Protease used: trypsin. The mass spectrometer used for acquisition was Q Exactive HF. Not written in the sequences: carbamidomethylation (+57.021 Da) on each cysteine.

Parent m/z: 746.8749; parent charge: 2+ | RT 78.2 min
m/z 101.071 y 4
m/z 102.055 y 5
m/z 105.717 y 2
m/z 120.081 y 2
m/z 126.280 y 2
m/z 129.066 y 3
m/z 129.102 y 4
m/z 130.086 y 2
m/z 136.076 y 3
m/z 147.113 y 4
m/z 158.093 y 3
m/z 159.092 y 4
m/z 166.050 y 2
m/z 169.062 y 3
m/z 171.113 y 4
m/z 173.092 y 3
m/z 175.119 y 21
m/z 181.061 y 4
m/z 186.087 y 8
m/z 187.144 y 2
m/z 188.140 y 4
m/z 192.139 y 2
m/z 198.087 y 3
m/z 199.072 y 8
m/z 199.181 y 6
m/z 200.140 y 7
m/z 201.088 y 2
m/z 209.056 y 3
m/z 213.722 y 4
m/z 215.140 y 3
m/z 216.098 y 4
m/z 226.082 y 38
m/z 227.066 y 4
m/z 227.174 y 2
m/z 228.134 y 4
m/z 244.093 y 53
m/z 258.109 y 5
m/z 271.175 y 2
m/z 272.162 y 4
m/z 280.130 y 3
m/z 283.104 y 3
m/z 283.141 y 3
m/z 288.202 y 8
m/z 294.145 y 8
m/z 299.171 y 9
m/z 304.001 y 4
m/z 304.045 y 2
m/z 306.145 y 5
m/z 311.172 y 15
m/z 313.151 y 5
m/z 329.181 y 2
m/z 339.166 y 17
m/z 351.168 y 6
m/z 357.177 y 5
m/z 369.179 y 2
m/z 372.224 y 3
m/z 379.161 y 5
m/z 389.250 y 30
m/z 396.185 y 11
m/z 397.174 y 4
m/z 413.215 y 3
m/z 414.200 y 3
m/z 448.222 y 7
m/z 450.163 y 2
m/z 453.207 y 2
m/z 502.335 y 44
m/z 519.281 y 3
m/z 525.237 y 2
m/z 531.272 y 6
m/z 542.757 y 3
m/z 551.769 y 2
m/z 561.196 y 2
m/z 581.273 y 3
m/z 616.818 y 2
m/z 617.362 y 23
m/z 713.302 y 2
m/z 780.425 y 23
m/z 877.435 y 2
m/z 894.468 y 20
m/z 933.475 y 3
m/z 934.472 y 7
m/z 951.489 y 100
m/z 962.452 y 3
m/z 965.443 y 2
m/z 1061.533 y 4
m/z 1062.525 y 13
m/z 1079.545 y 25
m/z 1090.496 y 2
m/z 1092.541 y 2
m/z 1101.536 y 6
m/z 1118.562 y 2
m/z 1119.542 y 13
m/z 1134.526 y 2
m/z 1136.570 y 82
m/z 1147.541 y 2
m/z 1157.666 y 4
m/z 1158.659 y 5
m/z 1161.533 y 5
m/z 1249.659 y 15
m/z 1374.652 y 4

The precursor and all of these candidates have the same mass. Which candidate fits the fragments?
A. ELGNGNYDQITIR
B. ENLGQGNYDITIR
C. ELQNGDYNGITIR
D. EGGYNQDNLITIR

Result: B, ENLGQGNYDITIR.

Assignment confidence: firm
What each peak is: {"175.119": "y1", "288.202": "y2", "389.250": "y3", "502.335": "y4", "617.362": "y5", "780.425": "y6", "894.468": "y7", "951.489": "y8", "1079.545": "y9", "1136.570": "y10", "1249.659": "y11", "244.093": "b2", "357.177": "b3", "414.200": "b4", "158.093": "y1-NH3", "271.175": "y2-NH3", "372.224": "y3-NH3", "877.435": "y7-NH3", "933.475": "y8-H2O", "934.472": "y8-NH3", "1061.533": "y9-H2O", "1062.525": "y9-NH3", "531.272": "y9-H2O++", "1118.562": "y10-H2O", "1119.542": "y10-NH3", "616.818": "y11-NH3++", "226.082": "b2-H2O", "227.066": "b2-NH3", "339.166": "b3-H2O", "396.185": "b4-H2O", "397.174": "b4-NH3", "581.273": "b6-H2O", "102.055": "a1", "216.098": "a2", "329.181": "a3", "171.113": "internal LG", "186.087": "internal GQ", "187.144": "internal IT-CO", "200.140": "internal NL-CO", "215.140": "internal IT", "228.134": "internal NL", "299.171": "internal LGQ", "413.215": "internal NLGQ", "450.163": "internal GNYD", "101.071": "Q immonium", "136.076": "Y immonium"}